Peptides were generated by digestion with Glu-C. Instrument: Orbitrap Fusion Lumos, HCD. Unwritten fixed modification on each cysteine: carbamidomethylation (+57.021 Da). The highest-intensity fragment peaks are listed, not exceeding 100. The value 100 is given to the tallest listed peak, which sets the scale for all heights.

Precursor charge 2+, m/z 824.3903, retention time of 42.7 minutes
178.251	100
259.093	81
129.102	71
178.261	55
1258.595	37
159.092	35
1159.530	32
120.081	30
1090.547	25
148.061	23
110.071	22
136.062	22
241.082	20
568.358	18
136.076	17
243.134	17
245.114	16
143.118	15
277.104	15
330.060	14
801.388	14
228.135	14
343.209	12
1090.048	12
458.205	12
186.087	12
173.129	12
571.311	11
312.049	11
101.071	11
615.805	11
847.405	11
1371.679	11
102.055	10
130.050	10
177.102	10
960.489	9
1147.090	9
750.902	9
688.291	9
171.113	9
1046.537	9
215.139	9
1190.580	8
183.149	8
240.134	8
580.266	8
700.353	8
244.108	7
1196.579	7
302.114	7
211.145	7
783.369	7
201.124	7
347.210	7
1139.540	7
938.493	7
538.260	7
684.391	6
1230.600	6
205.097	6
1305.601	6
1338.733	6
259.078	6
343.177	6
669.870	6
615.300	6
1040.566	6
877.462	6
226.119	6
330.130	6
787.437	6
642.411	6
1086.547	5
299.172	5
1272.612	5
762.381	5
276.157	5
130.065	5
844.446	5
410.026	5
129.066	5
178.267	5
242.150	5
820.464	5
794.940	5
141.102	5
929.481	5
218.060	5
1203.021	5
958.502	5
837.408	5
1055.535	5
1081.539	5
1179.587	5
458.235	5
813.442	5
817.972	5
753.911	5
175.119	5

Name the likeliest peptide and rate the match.
VGWDTEIKDDVIEE
ID confidence: near certain, 99%

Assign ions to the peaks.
[(102.06, "imm E"), (129.10, "a2"), (130.05, "y1-18"), (148.06, "y1"), (159.09, "imm W"), (259.09, "y2-18"), (277.10, "y2"), (330.13, "internal DDV"), (343.18, "b3"), (458.21, "b4"), (580.27, "b10^2"), (688.29, "b6"), (783.37, "b7-18"), (801.39, "b7"), (847.41, "y7"), (929.48, "b8"), (960.49, "y8"), (1159.53, "b10"), (1190.58, "y10"), (1230.60, "a11"), (1258.60, "b11"), (1305.60, "y11"), (1371.68, "b12")]

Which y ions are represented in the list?
y1, y2, y7, y8, y10 and y11.

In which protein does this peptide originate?
RNA-binding protein 39 (RBM39, Q14498), residues 440 to 453.

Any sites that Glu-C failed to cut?
Missed cleavage count: 2; located after E6 and E13.

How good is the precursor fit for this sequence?
Taking 824.3910 as the calculated m/z, the error equals -0.9 ppm.